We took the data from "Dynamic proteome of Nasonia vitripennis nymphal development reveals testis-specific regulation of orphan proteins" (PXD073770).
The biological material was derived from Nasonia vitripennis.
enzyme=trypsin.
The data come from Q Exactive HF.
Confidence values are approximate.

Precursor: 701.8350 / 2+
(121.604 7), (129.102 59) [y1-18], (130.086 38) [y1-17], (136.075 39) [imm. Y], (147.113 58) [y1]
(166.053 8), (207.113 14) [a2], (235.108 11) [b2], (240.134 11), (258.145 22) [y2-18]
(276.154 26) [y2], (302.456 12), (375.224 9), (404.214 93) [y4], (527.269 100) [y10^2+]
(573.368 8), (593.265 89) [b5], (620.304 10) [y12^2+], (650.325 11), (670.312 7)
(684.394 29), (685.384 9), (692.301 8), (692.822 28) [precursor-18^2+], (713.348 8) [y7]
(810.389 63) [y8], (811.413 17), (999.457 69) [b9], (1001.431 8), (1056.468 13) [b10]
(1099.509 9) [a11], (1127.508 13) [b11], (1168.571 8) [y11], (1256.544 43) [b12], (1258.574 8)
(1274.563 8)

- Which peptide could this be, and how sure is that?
  1. YADSRPPPDGAEK (99%)

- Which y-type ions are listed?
  y1, y2, y4, y7, y8, y10, y11 and y12.

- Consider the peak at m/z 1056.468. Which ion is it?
  m/z 1056.468 is due to b10, that is, the first 10 residues (YADSRPPPDG), charge 1+.